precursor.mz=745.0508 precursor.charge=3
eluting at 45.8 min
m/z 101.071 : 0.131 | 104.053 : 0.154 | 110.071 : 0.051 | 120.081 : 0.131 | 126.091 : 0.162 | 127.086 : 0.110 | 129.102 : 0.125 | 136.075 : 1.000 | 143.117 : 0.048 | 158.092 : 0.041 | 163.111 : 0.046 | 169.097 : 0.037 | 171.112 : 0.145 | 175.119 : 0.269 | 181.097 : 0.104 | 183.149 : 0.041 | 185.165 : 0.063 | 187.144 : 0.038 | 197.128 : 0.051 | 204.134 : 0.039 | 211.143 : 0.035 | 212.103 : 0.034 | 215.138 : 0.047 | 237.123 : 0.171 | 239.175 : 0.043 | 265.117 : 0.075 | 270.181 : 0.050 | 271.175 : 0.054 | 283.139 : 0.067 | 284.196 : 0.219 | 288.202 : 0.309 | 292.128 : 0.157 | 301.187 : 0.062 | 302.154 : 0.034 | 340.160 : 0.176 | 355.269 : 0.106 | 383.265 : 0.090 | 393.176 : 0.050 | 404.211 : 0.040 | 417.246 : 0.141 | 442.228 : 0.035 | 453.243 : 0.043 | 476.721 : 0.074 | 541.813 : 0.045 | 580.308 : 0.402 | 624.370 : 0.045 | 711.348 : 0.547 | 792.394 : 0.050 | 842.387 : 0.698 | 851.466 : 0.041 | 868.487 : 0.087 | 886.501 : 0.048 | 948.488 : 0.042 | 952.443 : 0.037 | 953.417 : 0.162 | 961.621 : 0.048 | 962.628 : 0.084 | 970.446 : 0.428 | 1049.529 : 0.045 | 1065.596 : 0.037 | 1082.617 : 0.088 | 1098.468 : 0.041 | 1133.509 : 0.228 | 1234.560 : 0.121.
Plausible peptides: {"IGLVSK(+43.01)SGTLTYQMMYELR": "high"}
Mods: carbamylation on K6
Molecular formula: C98H161N25O30S2
Calculated monoisotopic mass: 2232.1283 Da
Cleavages seen: 13 of 18
Protein match: Succinate--CoA ligase [ADP-forming] subunit alpha (sucD, Q9KY55)
Position in protein: 154-172
Species: Streptomyces coelicolor
Precursor neutral mass: 2232.131 Da
Order not fixed by the main ion series: I1-G2, S5-T9
Marked peaks: y1 = 175.119, y2 = 288.202, y3 = 417.246, y4 = 580.308, y5 = 711.348, y6 = 842.387, y7 = 970.446, y8 = 1133.509, y9 = 1234.560, b2 = 171.112, b3 = 284.196, b4 = 383.265, b9 = 886.501, y1-NH3 = 158.092, y2-NH3 = 271.175, y7-H2O = 952.443, y7-NH3 = 953.417, y7-H2O^2 = 476.721, b6-NH3 = 624.370, b9-H2O = 868.487, b11-H2O = 1082.617, b11-H2O^2 = 541.813, a2 = 143.117, a4 = 355.269, int TL-CO = 187.144, int TL-H2O = 197.128, int TL = 215.138, int TY-CO = 237.123, int TY = 265.117, int GLV = 270.181, int YQ = 292.128, int TYQ = 393.176, immonium Q = 101.071, immonium M = 104.053, immonium Y = 136.075

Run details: Taxon: Streptomyces coelicolor. The sample: strain: M145; material: mycelium cells; medium: TSB with 50 mM glucose; time: log phase, 2 days. Enzyme: trypsin. Fragmentation was carried out by HCD, with Q Exactive HF-X as the instrument.